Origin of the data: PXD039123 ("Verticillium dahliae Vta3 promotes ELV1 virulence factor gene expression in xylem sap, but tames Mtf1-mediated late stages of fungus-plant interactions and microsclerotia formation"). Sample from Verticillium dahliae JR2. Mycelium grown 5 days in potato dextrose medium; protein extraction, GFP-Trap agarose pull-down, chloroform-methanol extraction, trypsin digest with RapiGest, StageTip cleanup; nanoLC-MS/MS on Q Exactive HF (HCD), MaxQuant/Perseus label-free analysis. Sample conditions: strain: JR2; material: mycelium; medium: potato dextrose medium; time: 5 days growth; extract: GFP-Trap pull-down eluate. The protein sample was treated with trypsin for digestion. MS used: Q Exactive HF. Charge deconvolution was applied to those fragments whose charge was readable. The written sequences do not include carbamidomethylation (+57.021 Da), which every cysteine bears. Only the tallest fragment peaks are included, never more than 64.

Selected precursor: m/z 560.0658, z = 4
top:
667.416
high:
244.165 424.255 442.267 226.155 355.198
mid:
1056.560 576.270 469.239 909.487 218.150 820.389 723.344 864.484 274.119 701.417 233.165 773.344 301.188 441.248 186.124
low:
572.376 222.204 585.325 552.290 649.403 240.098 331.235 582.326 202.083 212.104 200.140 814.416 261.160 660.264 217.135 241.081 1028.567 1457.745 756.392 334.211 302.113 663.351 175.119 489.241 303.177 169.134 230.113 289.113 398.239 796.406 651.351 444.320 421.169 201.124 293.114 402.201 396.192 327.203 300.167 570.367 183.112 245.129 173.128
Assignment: GGKGPRENLFLSSNIPKPTPK - secure
Chemical formula: C100H165N29O29 | Precursor mass error: +0.6 ppm | Explained intensity: 56% | Cleavages seen: 10 of 20 | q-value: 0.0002 | Precursor neutral mass: 2236.234 Da
Interpreted peaks:
244.165 y2 +PK
442.267 y4 +PT
570.367 y5 +K
667.416 y6 +P
334.211 y6++
300.167 b4
796.406 b8
909.487 b9 +L
1056.560 b10 +F
585.325 b11++ +L
1457.745 b14 +SSN
226.155 y2-H2O
327.203 y3-H2O
424.255 y4-H2O
649.403 y6-H2O
663.351 b13-H2O++
1028.567 a10
173.128 LS-CO internal
183.112 LS-H2O internal
186.124 GK internal
201.124 LS internal
202.083 SN internal
233.165 LF-CO internal
261.160 LF internal
289.113 SSN internal
402.201 LSSN internal